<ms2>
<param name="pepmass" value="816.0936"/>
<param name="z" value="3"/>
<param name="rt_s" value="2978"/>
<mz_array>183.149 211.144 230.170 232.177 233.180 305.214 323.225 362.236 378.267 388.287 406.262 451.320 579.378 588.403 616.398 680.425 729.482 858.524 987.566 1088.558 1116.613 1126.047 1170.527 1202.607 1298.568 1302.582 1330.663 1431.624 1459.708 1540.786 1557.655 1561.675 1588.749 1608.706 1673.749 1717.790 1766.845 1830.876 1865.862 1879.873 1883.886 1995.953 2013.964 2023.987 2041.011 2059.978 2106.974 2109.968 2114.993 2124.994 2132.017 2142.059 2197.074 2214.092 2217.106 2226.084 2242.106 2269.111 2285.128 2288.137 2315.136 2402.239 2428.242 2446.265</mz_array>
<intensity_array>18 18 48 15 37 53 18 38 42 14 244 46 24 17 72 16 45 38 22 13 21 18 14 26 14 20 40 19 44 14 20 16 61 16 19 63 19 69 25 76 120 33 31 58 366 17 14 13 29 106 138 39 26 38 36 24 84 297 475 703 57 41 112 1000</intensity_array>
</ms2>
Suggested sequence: unidentified

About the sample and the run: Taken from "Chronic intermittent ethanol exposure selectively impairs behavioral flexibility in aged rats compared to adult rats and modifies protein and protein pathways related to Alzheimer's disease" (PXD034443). Sample organism: Rattus norvegicus. Recorded for this sample: material: hippocampus; time: aged (70 weeks old at start); tmt mix: ethanol gavage and water gavage rats; fraction: 17. Enzymatic digestion was performed using trypsin. The mass spectrometer was Q Exactive HF.